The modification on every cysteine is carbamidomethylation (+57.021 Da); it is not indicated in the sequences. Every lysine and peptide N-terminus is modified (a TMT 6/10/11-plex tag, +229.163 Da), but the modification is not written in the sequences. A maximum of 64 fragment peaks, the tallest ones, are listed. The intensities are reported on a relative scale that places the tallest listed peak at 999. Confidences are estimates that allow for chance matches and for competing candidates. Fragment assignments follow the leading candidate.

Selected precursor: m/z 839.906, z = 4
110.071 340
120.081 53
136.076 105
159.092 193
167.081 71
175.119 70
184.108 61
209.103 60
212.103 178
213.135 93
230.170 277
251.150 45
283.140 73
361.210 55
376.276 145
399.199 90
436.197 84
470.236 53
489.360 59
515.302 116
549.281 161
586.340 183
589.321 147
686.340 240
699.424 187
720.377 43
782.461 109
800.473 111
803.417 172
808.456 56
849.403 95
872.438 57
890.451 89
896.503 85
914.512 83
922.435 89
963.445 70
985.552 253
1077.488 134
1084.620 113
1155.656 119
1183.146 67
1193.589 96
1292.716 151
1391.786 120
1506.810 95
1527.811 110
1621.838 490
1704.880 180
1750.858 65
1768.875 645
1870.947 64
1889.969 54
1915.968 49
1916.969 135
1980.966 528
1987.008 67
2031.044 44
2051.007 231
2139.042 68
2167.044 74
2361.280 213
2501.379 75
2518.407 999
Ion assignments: [(110.071, "imm(H)"), (136.076, "imm(Y)"), (159.092, "imm(W)"), (175.119, "y1"), (230.170, "cleaved tag"), (361.210, "b1"), (436.197, "y3"), (549.281, "y4"), (589.321, "b3"), (686.340, "y5"), (803.417, "b5"), (849.403, "y6"), (872.438, "b6-H2O"), (890.451, "b6"), (963.445, "y7"), (1077.488, "y8"), (1980.966, "b13"), (2139.042, "a14"), (2167.044, "b14")]
Shortlist:
1. MIDVDSLTDKECDWLNNYHLTCR 99%
Modified residues: only the fixed ones | Chemical formula: C138[13C]8H228N36[15N]2O46S3 | Monoisotopic mass: 3355.6041 Da | Bond coverage: 13 of 22 | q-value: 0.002 | Protein match: Xaa-Pro aminopeptidase 1 (XPNPEP1, Q9NQW7) | Neutral mass: 3355.595 Da | Order taken from the database: I2-D3, V4-D5, L7-D13, T21-C22

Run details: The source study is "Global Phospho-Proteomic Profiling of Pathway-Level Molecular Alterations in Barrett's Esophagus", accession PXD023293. Taxonomy: Homo sapiens. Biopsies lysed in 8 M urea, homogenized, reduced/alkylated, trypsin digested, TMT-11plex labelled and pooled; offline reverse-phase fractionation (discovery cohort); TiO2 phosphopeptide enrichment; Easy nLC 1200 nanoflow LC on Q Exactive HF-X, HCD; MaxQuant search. Recorded for this sample: material: esophageal biopsy; multiplexed: Barrett's esophagus, paired adjacent normal and non-Barrett's control biopsies. The peptides result from digestion with trypsin. The data come from Q Exactive HF-X. Fragment m/z values are singly charged equivalents where a charge could be assigned, and as recorded otherwise.